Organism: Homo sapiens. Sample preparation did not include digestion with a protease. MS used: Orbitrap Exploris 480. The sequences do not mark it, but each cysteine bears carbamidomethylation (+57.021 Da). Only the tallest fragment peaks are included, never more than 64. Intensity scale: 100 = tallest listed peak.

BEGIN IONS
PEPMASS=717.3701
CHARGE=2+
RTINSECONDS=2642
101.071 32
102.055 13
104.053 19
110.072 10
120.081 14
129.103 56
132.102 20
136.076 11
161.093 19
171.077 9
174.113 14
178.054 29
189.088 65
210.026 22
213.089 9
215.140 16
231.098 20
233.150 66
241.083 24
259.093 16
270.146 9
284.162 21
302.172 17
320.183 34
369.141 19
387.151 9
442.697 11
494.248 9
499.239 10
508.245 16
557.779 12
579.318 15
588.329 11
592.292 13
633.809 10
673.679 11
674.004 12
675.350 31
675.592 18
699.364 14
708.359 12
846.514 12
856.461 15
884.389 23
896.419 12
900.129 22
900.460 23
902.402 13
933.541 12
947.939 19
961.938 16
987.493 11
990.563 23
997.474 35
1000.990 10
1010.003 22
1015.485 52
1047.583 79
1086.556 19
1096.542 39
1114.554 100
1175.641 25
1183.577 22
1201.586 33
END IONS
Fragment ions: [(132.10, "y1"), (233.15, "y2"), (320.18, "y3"), (846.51, "y8"), (933.54, "y9"), (990.56, "y10"), (1047.58, "y11"), (1175.64, "y12"), (588.33, "y12++"), (259.09, "b2"), (387.15, "b3"), (902.40, "b9"), (1015.49, "b10"), (508.25, "b10++"), (1114.55, "b11"), (557.78, "b11++"), (1201.59, "b12"), (215.14, "y2-H2O"), (302.17, "y3-H2O"), (579.32, "y12-H2O++"), (241.08, "b2-H2O"), (369.14, "b3-H2O"), (884.39, "b9-H2O"), (442.70, "b9-H2O++"), (997.47, "b10-H2O"), (499.24, "b10-H2O++"), (1096.54, "b11-H2O"), (1183.58, "b12-H2O"), (592.29, "b12-H2O++"), (102.06, "a1"), (231.10, "a2"), (987.49, "a10"), (1086.56, "a11"), (708.36, "prec-H2O++"), (161.09, "int(ST-CO)"), (171.08, "int(ST-H2O)"), (189.09, "int(ST)"), (101.07, "Imm-Q")]
Shortlist: {"EEQGGSSRALVSTL": "almost certain"}
PTMs: none; Elemental formula: C58H100N18O24; Calculated monoisotopic mass: 1432.7158 Da; Matched intensity: 68%; Cleavages seen: 10 of 13; Source protein: Polymeric immunoglobulin receptor (PIGR, P01833); Taxon: Homo sapiens; Precursor neutral mass: 1432.726 Da